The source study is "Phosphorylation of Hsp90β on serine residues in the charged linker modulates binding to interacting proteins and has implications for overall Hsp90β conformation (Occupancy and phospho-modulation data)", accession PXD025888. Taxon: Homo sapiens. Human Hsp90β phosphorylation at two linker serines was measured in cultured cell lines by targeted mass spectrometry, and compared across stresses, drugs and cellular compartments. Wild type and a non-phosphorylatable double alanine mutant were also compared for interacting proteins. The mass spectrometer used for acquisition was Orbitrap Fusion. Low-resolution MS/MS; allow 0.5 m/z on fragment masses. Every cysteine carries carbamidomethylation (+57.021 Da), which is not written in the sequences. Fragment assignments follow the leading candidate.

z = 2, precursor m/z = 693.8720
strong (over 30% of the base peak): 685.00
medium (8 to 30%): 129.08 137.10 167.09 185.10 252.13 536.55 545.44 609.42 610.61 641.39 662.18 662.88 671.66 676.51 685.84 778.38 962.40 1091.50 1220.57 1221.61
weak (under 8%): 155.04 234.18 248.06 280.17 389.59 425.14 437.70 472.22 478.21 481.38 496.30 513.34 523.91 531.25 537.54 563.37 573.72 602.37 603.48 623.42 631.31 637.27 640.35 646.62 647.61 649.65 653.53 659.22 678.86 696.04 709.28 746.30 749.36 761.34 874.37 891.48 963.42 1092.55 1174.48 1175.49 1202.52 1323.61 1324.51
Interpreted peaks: y1 = 185.10, y4 = 513.34, y5 = 641.39, y6 = 778.38, y7 = 891.48, y8 = 962.40, y9 = 1091.50, y10 = 1220.57, b3 = 425.14, b5 = 609.42, b6 = 746.30, b7 = 874.37, b9 2+ = 545.44, y1-H2O = 167.09, y2-H2O = 280.17, y5-H2O = 623.42, y6-NH3 = 761.34, b4-H2O = 478.21, parent-H2O 2+ = 685.00, y8 M+1 = 963.42, y10 M+1 = 1221.61
Proposed peptide: R(+10)EEAIHQSQLR(+10)
ID confidence: 99%
Modifications: a heavy SILAC label on R1 and a heavy SILAC label on R11
Error: +1.2 ppm
Intensity explained: 45%
Protein's organism: Homo sapiens
Residues the ladder does not order: S8-Q9